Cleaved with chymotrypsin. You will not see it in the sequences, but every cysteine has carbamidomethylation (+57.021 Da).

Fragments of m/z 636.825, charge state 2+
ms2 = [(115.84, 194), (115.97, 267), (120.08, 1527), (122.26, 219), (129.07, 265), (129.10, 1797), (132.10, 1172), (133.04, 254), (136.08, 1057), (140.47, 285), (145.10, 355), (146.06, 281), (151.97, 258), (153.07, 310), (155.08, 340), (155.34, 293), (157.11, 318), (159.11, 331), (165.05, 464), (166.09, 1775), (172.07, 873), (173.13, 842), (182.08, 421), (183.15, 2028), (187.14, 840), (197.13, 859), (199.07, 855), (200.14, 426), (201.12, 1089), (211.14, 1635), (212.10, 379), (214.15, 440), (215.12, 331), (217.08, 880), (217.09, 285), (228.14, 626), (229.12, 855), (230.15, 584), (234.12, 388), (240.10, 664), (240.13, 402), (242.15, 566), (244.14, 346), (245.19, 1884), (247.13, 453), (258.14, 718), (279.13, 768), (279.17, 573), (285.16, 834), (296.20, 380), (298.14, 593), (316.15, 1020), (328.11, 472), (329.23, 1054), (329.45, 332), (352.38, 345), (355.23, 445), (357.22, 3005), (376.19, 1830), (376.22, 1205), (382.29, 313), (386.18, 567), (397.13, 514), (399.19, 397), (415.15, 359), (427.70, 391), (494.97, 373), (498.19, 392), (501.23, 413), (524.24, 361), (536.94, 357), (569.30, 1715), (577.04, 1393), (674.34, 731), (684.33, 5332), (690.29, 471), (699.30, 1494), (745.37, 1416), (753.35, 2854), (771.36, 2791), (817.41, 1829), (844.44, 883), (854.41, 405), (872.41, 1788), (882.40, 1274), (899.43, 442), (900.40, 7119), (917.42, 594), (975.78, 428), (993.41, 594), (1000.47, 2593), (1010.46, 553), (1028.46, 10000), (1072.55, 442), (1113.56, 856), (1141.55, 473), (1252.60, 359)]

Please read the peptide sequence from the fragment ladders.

Converting the precursor at m/z 636.825 (2+) to neutral mass gives 1271.635 Da.

Reading the b ions from the N-terminus, with a proton (1.007) as the start:
b2 244.14: +243.13 = tentatively D + K, or R + S, order unknown
b3 357.22: +113.08 = L/I
b5 569.30: +212.08 = tentatively D + P, order unknown
b6 684.33: +115.03 = D
b7 771.36: +87.03 = S
b8 900.40: +129.04 = E
b9 1028.46: +128.06 = Q
b10 1141.55: +113.09 = L/I
Last b ion to whole peptide (MH+, less water): 113.08 = L/I

The steps fix [243.13 Da]L[212.08 Da]DSEQLL, where a mass stands for residues that they leave open. Leu and Ile weigh the same, so both are written L.

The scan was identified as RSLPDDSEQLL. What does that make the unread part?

The gap of 243.13 is RS, calculated 243.133.
The gap of 212.08 is PD, calculated 212.080.
The peptide's calculated mass is 1271.636 Da.

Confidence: firm, 99%
Annotated peaks:
y1: 132.10
y2: 245.19
b2: 244.14
b3: 357.22
b5: 569.30
b5++: 285.16
b6: 684.33
b7: 771.36
b7++: 386.18
b8: 900.40
b9: 1028.46
b10: 1141.55
y3-H2O: 355.23
b7-H2O: 753.35
b8-H2O: 882.40
b9-H2O: 1010.46
a3: 329.23
a8: 872.41
a9: 1000.47
a10: 1113.56
internal SL-CO: 173.13
internal LP-CO: 183.15
internal SE-H2O: 199.07
internal SL: 201.12
internal LP: 211.14
internal QL-CO: 214.15
internal SE: 217.08
internal QL: 242.15
internal PDD: 328.11
internal PDDS: 415.15